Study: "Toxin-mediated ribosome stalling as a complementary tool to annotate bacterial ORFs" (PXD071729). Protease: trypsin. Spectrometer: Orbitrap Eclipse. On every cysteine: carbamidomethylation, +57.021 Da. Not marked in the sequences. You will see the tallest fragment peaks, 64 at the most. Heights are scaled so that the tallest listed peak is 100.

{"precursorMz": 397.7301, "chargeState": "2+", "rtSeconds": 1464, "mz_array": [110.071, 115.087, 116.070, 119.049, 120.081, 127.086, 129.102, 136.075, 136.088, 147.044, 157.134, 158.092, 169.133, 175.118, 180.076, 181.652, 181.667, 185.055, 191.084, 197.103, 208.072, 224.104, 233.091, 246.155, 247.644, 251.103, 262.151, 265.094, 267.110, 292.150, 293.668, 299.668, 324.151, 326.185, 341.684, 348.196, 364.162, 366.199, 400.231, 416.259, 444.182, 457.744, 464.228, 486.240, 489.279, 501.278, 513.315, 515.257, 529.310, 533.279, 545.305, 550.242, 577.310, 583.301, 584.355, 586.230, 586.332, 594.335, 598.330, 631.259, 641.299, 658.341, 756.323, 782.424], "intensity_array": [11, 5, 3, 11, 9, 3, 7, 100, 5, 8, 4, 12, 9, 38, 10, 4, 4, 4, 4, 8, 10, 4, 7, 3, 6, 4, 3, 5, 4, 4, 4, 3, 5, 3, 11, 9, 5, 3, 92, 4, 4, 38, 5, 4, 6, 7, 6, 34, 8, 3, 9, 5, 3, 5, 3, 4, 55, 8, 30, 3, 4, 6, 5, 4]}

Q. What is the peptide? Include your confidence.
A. VPPSAPAR [almost certain, 98%]

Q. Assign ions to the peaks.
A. y1 at 175.118 | y2 at 246.155 | y5 at 501.278 | y6 at 598.330 | y6^2+ at 299.668 | y7^2+ at 348.196 | y1-NH3 at 158.092 | y3-NH3 at 326.185 | a2 at 169.133

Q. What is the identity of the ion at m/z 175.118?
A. The identity of the m/z 175.118 peak is y1: the last residue (R), charge 1+.